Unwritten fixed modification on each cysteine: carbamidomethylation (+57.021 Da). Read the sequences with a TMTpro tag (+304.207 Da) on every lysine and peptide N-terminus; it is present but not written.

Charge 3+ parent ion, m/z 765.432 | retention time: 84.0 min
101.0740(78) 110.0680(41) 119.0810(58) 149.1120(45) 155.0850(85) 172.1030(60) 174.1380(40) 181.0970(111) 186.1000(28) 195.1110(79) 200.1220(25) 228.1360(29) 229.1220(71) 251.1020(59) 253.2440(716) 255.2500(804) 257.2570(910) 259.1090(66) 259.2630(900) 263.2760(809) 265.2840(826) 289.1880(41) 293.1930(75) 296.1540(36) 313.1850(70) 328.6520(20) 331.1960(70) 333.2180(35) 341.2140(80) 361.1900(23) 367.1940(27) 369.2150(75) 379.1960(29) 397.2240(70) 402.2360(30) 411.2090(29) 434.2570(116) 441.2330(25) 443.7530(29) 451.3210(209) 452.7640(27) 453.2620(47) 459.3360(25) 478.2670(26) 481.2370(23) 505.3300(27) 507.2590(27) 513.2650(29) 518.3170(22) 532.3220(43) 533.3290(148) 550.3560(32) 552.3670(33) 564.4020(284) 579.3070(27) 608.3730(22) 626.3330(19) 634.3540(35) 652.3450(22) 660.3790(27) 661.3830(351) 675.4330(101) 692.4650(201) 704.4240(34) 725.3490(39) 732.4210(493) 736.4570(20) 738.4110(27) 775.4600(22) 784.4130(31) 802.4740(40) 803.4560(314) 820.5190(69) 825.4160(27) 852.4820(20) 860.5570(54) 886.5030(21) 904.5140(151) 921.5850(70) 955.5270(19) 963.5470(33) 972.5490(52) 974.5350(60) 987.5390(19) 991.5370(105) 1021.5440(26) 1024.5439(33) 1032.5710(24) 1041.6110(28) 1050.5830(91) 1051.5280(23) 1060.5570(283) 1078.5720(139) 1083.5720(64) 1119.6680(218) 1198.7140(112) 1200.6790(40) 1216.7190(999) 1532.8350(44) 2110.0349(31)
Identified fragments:
451.32,y(1) +K
564.40,y(2) +L
692.47,y(3) +Q
820.52,y(4) +Q
1119.67,y(7) +PTT
1216.72,y(8) +P
434.26,b(1) +E
533.33,b(2) +V
661.38,b(3) +Q
732.42,b(4) +A
803.46,b(5) +A
904.51,b(6) +T
991.54,b(7) +S
1078.57,b(8) +S
675.43,y(3)-NH3
1198.71,y(8)-H2O
886.50,b(6)-H2O
1060.56,b(8)-H2O
505.33,a(2)
704.42,a(4)
775.46,a(5)
963.55,a(7)
Candidate peptides:
* EVQAATSSPPTTQQLK: 0.99
PTMs: only the fixed ones | Chemical formula: C87[13C]14H170N22[15N]4O33 | Calculated mass: 2293.2775 Da | Explained intensity: 36% | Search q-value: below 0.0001 | From protein: U3 small nucleolar RNA-associated protein 25 homolog (Utp25, A0A8C2QLE2) | Residues: 200-215 | Taxon: Cricetulus griseus

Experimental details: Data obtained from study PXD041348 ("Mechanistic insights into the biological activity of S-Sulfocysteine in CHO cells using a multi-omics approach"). The sample was prepared from Cricetulus griseus. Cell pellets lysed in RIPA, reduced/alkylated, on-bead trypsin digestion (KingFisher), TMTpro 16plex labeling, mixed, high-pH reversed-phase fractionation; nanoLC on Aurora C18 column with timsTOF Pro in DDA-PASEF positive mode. Conditions of this sample: run type: fraction series; strain: CHO-K1 GS; material: cells; extract: tryptic peptides, high pH reversed-phase fraction; fraction: fraction 3. Digest: trypsin. Tandem mass spectra were obtained on timsTOF Pro.